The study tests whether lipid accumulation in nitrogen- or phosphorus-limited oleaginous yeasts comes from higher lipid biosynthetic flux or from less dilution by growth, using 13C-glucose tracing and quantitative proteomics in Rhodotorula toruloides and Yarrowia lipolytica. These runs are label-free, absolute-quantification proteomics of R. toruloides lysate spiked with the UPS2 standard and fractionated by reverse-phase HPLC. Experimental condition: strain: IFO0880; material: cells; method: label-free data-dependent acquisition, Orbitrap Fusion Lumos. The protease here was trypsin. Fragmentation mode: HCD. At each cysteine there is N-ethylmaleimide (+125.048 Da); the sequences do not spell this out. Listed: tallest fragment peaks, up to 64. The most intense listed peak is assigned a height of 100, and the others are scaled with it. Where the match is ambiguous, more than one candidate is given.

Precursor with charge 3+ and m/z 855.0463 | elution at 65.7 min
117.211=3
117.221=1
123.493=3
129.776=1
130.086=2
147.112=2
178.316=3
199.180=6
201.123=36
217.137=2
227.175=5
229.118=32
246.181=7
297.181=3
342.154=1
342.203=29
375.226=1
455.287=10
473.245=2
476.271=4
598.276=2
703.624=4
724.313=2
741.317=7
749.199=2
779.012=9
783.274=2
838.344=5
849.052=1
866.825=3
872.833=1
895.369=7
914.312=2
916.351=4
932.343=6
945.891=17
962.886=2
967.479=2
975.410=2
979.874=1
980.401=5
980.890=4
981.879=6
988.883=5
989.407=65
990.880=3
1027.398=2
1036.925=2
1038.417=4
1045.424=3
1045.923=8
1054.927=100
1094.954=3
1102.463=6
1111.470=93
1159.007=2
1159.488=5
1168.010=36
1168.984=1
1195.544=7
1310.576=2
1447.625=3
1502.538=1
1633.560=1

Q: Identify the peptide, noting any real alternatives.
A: DIILMSTNCHDCGYRDTEVK
Conf.: 99%
Lower-ranked matches: none found

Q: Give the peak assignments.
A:
y1	147.112
y2	246.181
y3	375.226
y4	476.271
y8	967.479
y9	1195.544
y9^2+	598.276
y10	1310.576
y11	1447.625
y11^2+	724.313
y12^2+	838.344
y13^2+	895.369
y14^2+	945.891
y15^2+	989.407
y16^2+	1054.927
y17^2+	1111.470
y17^3+	741.317
y18^2+	1168.010
y18^3+	779.012
b2	229.118
b3	342.203
b4	455.287
b17^2+	1094.954
b18^2+	1159.488
y1-NH3	130.086
y15-H2O^2+	980.401
y15-NH3^2+	980.890
y16-H2O^2+	1045.923
y17-H2O^2+	1102.463
y18-H2O^2+	1159.007
a2	201.123
precursor-H2O^3+	849.052
internal II-CO	199.180
internal II	227.175